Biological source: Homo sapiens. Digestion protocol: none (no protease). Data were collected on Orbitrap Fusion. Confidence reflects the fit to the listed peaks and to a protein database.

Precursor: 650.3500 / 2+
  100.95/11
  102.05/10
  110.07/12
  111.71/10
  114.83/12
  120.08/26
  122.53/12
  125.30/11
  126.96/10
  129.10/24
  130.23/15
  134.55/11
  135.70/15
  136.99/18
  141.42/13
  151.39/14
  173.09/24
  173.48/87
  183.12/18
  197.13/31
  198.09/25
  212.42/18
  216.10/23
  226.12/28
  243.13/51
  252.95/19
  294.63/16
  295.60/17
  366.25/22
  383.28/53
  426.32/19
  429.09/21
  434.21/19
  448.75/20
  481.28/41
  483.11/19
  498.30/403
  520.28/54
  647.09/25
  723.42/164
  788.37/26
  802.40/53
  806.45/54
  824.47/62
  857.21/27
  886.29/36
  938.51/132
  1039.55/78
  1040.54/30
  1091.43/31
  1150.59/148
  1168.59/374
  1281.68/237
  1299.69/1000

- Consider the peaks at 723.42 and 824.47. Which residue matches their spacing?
  Between the peaks lies a gap of 101.05, matching threonine (T), for which the residue mass is 101.05.

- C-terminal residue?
  It is leucine or isoleucine (L/I).

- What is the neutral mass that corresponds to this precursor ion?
  Result 1298.685 Da; calc: (m/z − 1.00728) × 2.

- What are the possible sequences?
  #1 RLLDPQTNTEI, 0.99

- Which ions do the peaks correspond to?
  imm(E): 102.05
TN-H2O internal: 198.09
TN internal: 216.10
PQ internal: 226.12
y2-H2O: 243.13
b3-NH3: 366.25
b3: 383.28
b4-NH3: 481.28
b4: 498.30
b9++: 520.28
b6: 723.42
y7: 802.40
b7-H2O: 806.45
b7: 824.47
b8: 938.51
b9: 1039.55
b10-H2O: 1150.59
b10: 1168.59
precursor: 1299.69

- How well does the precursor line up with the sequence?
  The calculated value is m/z 650.3488, and the resulting error is +1.9 ppm.